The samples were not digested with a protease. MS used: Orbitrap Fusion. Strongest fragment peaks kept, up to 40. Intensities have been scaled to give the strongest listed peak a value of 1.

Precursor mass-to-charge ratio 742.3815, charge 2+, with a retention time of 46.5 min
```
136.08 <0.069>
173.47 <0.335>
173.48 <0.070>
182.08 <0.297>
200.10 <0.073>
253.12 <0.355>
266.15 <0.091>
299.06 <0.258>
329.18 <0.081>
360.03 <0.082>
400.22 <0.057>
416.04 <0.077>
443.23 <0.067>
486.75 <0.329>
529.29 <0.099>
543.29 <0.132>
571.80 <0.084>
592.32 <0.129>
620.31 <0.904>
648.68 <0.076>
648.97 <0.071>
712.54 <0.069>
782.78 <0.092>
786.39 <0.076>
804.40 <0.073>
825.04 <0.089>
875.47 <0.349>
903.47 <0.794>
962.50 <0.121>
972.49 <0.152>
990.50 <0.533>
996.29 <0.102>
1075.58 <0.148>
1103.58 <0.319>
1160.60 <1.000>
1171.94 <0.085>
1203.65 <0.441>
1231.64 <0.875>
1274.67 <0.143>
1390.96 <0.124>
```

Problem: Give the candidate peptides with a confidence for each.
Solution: TYRAQPSVSLGAAY (0.99)

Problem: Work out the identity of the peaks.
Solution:
* 136.08 = imm(Y)
* 182.08 = y1
* 200.10 = AQ internal
* 253.12 = y2
* 329.18 = SLGA internal
* 443.23 = b8-H2O(2+)
* 486.75 = b9-H2O(2+)
* 543.29 = b10-H2O(2+)
* 571.80 = b11-H2O(2+)
* 592.32 = a5
* 620.31 = b5
* 786.39 = b7-H2O
* 804.40 = b7
* 875.47 = a8
* 903.47 = b8
* 962.50 = a9
* 972.49 = b9-H2O
* 990.50 = b9
* 1075.58 = a10
* 1103.58 = b10
* 1160.60 = b11
* 1203.65 = a12
* 1231.64 = b12

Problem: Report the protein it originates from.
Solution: RNA-binding protein 14 (RBM14, Q96PK6), residues 236 to 249.

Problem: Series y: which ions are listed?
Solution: y1 and y2.

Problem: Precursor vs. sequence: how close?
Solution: theoretical_mz=742.3806; error=+1.2 ppm.

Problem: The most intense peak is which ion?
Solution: The identity of the m/z 1160.60 peak is b11: the first 11 residues (TYRAQPSVSLG), charge 1+.